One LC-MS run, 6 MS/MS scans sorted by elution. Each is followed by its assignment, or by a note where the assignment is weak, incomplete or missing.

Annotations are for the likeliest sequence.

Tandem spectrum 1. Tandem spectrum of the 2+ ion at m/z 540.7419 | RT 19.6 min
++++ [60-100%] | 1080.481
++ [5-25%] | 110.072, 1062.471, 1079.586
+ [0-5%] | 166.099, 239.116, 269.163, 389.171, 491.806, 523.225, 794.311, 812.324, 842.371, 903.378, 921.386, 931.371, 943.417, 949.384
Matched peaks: y2 +HL 269.163, y7 842.371, y8 +T 943.417, b2 +HT 239.116, b7 812.324, b8 +H 949.384, b7-H2O 794.311, b8-H2O 931.371, a8 921.386, prec 1080.481, imm(H) 110.072
Hits:
* HTSDEQNHL (prob. 0.99)

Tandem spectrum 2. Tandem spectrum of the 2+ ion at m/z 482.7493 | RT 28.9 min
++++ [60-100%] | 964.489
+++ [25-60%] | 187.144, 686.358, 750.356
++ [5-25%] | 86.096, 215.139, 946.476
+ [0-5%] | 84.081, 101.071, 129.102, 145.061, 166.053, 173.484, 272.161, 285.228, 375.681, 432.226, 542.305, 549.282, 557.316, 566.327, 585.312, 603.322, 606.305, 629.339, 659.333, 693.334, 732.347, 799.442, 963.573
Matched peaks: y1 +M[Oxidation] 166.053, y4 +NLR 549.282, y5 +G 606.305, y6 +S 693.334, y7 +G 750.356, y7^2 375.681, y8^2 +L 432.226, b2 +TL 215.139, b3 +G 272.161, b8 799.442, y5-CH4SO 542.305, y6-CH4SO 629.339, y7-CH4SO 686.358, y7-H2O 732.347, a2 187.144, prec 964.489, int. GS 145.061, imm(L/I) 86.096
Hits:
* TLGSGNLRM[Oxidation] (prob. 0.99)

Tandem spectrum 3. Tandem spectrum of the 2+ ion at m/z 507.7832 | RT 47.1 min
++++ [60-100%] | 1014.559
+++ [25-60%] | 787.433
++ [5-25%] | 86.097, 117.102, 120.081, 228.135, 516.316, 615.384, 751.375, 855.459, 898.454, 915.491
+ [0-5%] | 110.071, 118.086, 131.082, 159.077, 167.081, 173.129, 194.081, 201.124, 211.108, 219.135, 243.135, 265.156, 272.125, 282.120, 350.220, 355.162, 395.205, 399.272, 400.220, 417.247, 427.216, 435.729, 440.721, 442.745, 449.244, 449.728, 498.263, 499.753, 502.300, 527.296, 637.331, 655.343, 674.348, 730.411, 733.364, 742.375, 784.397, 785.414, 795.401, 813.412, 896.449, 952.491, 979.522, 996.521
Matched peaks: y3 +REL 417.247, y4 +V 516.316, y5 +V 615.384, y6 +D 730.411, y7 +G 787.433, y8 +Q 915.491, b2 +VQ 228.135, y2-H2O 243.135, y3-NH3 400.220, y8-H2O^2 449.244, b2-NH3 211.108, prec 1014.559, int. GDV 272.125, imm(L/I) 86.097
Hits:
* VQGDVVREL (prob. 0.99)

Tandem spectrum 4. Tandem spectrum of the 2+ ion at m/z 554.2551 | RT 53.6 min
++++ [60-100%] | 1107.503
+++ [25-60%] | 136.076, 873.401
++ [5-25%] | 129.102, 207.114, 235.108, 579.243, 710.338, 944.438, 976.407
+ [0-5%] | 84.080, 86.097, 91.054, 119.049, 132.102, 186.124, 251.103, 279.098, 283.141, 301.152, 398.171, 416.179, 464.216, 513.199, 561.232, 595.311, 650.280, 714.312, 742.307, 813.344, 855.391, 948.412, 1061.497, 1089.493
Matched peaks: y1 +I 132.102, y5 595.311, y6 +D 710.338, y7 +Y 873.401, y8 +A 944.438, b2 +YA 235.108, b3 +Y 398.171, b4 +D 513.199, b7 +GKD 813.344, b8 +Y 976.407, y7-H2O 855.391, a2 207.114, a8 948.412, prec 1107.503, int. GK 186.124, int. YD-CO 251.103, int. YD 279.098, int. DGK 301.152, int. DGKD 416.179, int. YDGK 464.216, imm(K-NH3) 84.080, imm(L/I) 86.097, imm(Y) 136.076
Hits:
* YAYDGKDYI (prob. 0.65)
* YAYDGKDYL (prob. 0.35)
The I/L forms fit the peaks equally well.

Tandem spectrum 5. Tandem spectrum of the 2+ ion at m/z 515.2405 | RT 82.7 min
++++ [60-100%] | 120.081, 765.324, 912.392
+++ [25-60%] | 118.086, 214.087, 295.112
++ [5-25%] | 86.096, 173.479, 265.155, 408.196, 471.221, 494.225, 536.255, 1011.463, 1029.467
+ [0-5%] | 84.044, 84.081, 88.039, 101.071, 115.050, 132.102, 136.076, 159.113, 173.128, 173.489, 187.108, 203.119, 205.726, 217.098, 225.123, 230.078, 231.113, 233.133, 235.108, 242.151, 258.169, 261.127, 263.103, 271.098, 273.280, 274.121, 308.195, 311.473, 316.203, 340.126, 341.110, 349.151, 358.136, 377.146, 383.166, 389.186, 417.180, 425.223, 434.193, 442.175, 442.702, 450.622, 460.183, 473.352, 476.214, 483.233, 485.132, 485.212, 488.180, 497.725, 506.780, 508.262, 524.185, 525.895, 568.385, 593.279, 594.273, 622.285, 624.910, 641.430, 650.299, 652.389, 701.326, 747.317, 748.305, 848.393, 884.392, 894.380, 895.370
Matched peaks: y1 +V 118.086, y2 +F 265.155, y5 +GGD 494.225, y6 +Q 622.285, b2 +FM[Oxidation] 295.112, b3 +I 408.196, b4 +Q 536.255, b5 +G 593.279, b6 +G 650.299, b7 +D 765.324, b8 +F 912.392, y5-H2O 476.214, b2-CH4SO 231.113, b7-CH4SO 701.326, b7-H2O 747.317, b7-NH3 748.305, b8-CH4SO 848.393, b8-H2O 894.380, b8-NH3 895.370, a4 508.262, prec 1029.467, int. GG 115.050, int. GGD 230.078, int. M[Oxidation]I-CO 233.133, int. DF-CO 235.108, int. IQ 242.151, int. M[Oxidation]I 261.127, int. DF 263.103, int. QGGD 358.136, int. GGDF 377.146, int. M[Oxidation]IQ 389.186, imm(Q-NH3) 84.044, imm(L/I) 86.096, imm(D) 88.039, imm(Q) 101.071, imm(F) 120.081
Hits:
* FM[Oxidation]IQGGDFV (prob. 0.99)

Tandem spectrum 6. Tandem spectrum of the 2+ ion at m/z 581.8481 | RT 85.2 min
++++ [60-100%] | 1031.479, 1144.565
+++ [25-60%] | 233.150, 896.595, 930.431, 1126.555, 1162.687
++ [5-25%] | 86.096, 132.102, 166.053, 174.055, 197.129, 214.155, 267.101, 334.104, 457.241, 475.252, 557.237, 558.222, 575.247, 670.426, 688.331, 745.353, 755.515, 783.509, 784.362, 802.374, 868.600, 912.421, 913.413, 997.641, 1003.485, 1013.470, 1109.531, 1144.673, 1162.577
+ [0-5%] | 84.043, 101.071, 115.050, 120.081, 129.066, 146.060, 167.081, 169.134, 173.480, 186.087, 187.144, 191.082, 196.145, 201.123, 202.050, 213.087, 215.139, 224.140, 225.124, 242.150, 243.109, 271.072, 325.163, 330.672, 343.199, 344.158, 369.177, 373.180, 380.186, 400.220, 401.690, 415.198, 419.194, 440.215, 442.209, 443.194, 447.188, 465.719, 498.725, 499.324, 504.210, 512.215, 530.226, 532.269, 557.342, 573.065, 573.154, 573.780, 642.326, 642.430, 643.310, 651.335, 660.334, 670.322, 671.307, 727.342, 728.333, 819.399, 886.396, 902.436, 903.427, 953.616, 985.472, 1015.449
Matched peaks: y1 +M[Oxidation] 166.053, y2 +T 267.101, y3 +L 380.186, b5 557.342, b6 +L 670.426, b7 +L 783.509, b8 +L 896.595, b9 +T 997.641, b9^2 499.324, a6 642.430, a7 755.515, a8 868.600, prec 1162.687, imm(L/I) 86.096
Hits:
* RLLSSLLLTM[Oxidation] (prob. 0.98)

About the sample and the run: Organism of origin: Homo sapiens. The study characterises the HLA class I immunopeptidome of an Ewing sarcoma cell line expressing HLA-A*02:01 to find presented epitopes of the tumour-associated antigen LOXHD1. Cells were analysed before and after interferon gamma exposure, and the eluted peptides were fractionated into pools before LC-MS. The sample: run type: fraction series; strain: SK-N-MC expressing HLA-A*02:01; material: cells; health: Ewing sarcoma; treatment: untreated; extract: HLA class I peptides (bb7.2 immunoprecipitation); fraction: 7. The samples were not digested with a protease. Data were collected on Orbitrap Fusion.